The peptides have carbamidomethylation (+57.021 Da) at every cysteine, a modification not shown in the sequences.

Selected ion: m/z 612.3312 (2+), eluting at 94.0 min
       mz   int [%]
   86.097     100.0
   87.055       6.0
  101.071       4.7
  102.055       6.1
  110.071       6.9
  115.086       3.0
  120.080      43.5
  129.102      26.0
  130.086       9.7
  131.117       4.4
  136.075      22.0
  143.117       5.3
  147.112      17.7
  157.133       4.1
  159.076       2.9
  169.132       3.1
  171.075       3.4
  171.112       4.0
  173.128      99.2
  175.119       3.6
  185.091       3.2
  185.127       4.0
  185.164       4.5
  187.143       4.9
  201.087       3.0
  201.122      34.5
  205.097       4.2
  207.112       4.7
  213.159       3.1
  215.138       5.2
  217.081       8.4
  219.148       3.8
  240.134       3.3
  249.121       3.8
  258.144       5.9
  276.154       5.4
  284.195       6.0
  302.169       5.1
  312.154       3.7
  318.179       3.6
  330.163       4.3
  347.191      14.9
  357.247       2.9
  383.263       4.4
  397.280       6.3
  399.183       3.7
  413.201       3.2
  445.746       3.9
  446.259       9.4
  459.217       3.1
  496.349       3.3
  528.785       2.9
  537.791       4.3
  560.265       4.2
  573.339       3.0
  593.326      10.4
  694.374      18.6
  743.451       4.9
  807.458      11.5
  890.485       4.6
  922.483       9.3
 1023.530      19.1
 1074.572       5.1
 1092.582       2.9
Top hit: SLTDLTFVAEK (99%)
Molecular formula: C55H90N12O19
Calculated mass: 1222.6445 Da
Matched intensity: 75%
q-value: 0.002
Observed mass: 1222.648 Da
Termini: one end was not made by the enzyme
Residues the ladder does not order: S1-L2
Ions assigned:
m/z 86.097: imm L/I
m/z 102.055: imm E
m/z 120.080: imm F
m/z 129.102: y1-H2O+
m/z 130.086: y1-NH3+
m/z 143.117: internal VA-CO
m/z 147.112: y1+
m/z 171.112: internal VA
m/z 173.128: a2+
m/z 187.143: internal LT-CO
m/z 201.087: internal AE
m/z 201.122: b2+
m/z 215.138: internal LT
m/z 217.081: internal TD
m/z 249.121: internal TF
m/z 258.144: y2-H2O+
m/z 276.154: y2+
m/z 302.169: b3+
m/z 318.179: internal FVA
m/z 330.163: y3-NH3+
m/z 347.191: y3+
m/z 399.183: b4-H2O+
m/z 446.259: y4+
m/z 593.326: y5+
m/z 694.374: y6+
m/z 807.458: y7+
m/z 922.483: y8+
m/z 1023.530: y9+

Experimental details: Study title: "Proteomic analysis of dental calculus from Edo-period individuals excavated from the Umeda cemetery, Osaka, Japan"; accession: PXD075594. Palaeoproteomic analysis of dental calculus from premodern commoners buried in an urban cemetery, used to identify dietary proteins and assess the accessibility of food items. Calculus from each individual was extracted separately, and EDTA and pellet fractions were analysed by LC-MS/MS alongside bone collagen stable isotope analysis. Recorded for this sample: organism: Homo sapiens; material: dental calculus (archaeological). The proteins were cleaved with trypsin. Setup: Q Exactive Plus, HCD.